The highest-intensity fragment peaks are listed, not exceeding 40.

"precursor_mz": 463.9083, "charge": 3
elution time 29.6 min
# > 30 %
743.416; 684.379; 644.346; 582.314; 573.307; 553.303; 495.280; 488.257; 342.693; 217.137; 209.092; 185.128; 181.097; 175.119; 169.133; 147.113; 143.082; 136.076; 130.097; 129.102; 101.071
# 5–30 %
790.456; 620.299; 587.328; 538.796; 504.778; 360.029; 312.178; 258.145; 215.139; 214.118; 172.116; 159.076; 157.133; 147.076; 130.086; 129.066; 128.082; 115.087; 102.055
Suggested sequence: EPSSAQLRPNYK
Assignment confidence: 90%
Mods: none
Formula: C60H96N18O20
Theoretical neutral mass: 1388.7048 Da
Share of listed intensity explained: 34%
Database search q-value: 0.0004
Precursor neutral mass: 1388.703 Da
Explained peaks: 147.113: y1 +K; 790.456: y6; 495.280: y8++ +AQ; 538.796: y9++ +S; 582.314: y10++ +S; 129.102: y1-H2O; 130.086: y1-NH3; 147.076: y2-NH3++; 573.307: y10-H2O++; 209.092: b2-H2O; 102.055: a1; 101.071: Imm-Q; 136.076: Imm-Y

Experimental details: Organism(s): Drosophila melanogaster. Proteins were proteolysed with trypsin. MS instrument: Q Exactive | fragmentation: HCD.